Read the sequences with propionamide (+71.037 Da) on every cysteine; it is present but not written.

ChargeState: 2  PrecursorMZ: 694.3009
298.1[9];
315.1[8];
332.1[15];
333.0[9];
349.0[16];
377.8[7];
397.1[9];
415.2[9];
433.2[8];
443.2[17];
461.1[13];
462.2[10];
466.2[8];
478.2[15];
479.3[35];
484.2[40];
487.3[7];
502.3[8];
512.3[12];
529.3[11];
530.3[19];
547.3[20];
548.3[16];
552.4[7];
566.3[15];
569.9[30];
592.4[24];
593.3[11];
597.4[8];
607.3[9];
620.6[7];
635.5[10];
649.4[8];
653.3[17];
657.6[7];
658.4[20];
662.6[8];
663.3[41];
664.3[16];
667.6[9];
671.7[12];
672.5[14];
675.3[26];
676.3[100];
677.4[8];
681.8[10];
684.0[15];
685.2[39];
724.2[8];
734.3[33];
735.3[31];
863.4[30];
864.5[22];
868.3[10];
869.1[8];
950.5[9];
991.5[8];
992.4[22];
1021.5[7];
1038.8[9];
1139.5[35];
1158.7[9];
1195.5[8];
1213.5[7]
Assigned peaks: precursor-H2O++ (685.2); y(9) (1139.5); y(6) (735.3); y(8) (992.4); b(5) (653.3); y(5) (664.3); y(3) (478.2); y(4) (593.3); b(6) (724.2); b(10)-H2O (1195.5); b(10) (1213.5); b(9)-H2O (1021.5)
First choice: FTFQEAAN[+0.9840]ECR
Est. probability: 0.90
Mods: deamidation on N8 | Calculated monoisotopic mass: 1386.5874 Da | Matched intensity: 21% | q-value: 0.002 | Protein match: Aggrecan core protein (ACAN, P16112)

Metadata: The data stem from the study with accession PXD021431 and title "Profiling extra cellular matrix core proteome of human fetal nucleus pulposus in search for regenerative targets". The sample derives from Homo sapiens. The protease here was trypsin. The instrument was LTQ Orbitrap Velos, and the fragmentation method was CID. The fragment scans are low resolution (about ±0.5 m/z).